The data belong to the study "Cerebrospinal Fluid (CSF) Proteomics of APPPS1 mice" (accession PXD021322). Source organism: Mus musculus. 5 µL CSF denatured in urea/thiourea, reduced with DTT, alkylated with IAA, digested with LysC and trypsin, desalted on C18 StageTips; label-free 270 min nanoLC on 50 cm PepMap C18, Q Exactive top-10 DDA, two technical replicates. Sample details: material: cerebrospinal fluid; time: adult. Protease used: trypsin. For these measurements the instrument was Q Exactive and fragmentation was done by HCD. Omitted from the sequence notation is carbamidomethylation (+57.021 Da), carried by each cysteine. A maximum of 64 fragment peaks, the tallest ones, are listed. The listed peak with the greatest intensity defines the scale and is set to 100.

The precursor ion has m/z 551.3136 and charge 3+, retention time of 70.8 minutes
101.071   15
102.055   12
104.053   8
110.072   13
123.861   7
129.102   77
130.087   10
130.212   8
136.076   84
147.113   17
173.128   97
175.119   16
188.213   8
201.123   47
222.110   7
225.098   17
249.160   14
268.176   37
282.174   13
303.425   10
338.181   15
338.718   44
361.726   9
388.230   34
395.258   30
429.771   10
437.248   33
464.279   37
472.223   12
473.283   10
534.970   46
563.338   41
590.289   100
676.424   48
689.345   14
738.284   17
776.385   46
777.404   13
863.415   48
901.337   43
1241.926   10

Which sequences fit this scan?
GRHLVLLSSVSDAAAR - 0.99

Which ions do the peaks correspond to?
175.119 y1, 388.230 y4, 590.289 y6, 689.345 y7, 776.385 y8, 863.415 y9, 464.279 b4, 563.338 b5, 282.174 b5 2+, 676.424 b6, 338.718 b6 2+, 395.258 b7 2+, 429.771 b8-H2O 2+, 473.283 b9-H2O 2+, 173.128 int LS-CO, 201.123 int LS, 110.072 imm. H

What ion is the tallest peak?
For m/z 590.289, the assignment is y6: the last 6 residues (SDAAAR), charge 1+.

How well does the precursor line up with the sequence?
The deviation from the calculated m/z of 551.3128 is +1.5 ppm.

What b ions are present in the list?
b4, b5, b6 and b7.

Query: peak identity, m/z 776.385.
m/z 776.385 is labelled y8, which refers to the last 8 residues (SVSDAAAR), charge 1+.